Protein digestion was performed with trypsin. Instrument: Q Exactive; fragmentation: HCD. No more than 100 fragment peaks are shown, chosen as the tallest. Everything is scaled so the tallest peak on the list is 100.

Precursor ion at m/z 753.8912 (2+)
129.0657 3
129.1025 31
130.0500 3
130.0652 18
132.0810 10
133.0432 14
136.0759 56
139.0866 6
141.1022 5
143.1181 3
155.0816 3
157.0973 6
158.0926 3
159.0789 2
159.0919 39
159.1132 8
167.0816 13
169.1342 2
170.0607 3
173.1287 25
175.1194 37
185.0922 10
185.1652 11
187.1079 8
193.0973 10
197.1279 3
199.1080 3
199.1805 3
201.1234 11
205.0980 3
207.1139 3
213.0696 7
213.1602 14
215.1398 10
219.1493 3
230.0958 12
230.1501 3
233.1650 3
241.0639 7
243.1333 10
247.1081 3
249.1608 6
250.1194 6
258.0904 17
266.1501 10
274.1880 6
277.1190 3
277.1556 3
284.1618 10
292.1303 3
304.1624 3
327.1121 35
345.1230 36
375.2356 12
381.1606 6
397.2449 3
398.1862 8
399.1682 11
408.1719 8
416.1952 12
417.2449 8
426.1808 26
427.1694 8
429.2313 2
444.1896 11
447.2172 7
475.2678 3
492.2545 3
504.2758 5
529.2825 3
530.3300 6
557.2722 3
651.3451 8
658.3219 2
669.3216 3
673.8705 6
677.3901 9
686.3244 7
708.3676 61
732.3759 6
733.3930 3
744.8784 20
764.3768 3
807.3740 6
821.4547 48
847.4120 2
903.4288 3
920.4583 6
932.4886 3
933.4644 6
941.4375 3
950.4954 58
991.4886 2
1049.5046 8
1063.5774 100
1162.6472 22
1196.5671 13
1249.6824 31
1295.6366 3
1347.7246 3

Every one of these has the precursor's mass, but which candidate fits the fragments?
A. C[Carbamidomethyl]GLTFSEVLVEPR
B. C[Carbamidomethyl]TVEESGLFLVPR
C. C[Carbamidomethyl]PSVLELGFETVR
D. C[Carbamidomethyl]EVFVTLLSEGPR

C, C[Carbamidomethyl]PSVLELGFETVR. How many b and y ions match? 2 for A, 2 for B, 17 for C and 2 for D.

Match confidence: confident
Annotated peaks: {"133.0432": "a1", "157.0973": "int. PS-CO", "158.0926": "y1-NH3", "159.1132": "int. SV-CO", "167.0816": "int. PS-H2O", "173.1287": "int. TV-CO", "175.1194": "y1", "185.0922": "int. PS", "185.1652": "int. VL-CO", "187.1079": "int. SV", "201.1234": "int. TV", "205.0980": "int. GF", "213.1602": "int. VL", "215.1398": "int. LE-CO", "230.0958": "a2", "243.1333": "int. LE", "258.0904": "b2", "266.1501": "int. PSV-H2O", "274.1880": "y2", "277.1190": "int. FE", "284.1618": "int. PSV", "327.1121": "b3-H2O", "345.1230": "b3", "375.2356": "y3", "397.2449": "int. PSVL", "416.1952": "a4", "426.1808": "b4-H2O", "429.2313": "int. SVLE", "444.1896": "b4", "504.2758": "y4", "529.2825": "a5", "557.2722": "b5", "651.3451": "y5", "658.3219": "a6", "673.8705": "y12++", "686.3244": "b6", "708.3676": "y6", "744.8784": "p-H2O++", "821.4547": "y7", "932.4886": "y8-H2O", "933.4644": "y8-NH3", "950.4954": "y8", "1063.5774": "y9", "1162.6472": "y10", "1249.6824": "y11"}